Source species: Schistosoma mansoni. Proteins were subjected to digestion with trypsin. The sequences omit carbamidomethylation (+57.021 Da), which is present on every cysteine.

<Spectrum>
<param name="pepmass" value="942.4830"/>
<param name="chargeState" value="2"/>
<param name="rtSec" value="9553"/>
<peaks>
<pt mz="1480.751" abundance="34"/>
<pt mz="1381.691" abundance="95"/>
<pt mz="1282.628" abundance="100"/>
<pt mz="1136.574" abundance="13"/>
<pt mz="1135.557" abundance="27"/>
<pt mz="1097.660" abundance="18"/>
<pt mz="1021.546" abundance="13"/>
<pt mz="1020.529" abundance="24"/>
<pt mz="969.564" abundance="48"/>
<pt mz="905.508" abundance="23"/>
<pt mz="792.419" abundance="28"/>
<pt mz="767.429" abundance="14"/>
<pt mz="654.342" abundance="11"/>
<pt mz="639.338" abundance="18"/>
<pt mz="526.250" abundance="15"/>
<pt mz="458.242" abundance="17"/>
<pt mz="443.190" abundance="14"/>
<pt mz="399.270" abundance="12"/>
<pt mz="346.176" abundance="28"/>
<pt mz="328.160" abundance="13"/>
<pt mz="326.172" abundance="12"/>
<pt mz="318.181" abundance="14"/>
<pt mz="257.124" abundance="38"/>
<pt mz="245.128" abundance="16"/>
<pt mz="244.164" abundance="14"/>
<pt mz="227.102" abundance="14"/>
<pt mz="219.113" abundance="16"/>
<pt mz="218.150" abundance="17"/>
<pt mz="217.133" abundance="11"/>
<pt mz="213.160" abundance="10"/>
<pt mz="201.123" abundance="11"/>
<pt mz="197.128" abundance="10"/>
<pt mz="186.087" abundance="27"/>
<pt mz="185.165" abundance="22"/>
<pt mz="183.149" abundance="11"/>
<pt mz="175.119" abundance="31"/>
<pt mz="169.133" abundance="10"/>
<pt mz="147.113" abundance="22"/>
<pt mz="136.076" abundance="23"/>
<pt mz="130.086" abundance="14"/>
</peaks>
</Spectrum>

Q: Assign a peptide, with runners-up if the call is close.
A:
1) GQAFVVFDDISSASTALR (99%)

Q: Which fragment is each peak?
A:
mz,ion
175.119,y1
792.419,y8
905.508,y9
1020.529,y10
1135.557,y11
1282.628,y12
1381.691,y13
1480.751,y14
186.087,b2
257.124,b3
201.123,internal IS
219.113,internal AF
318.181,internal AFV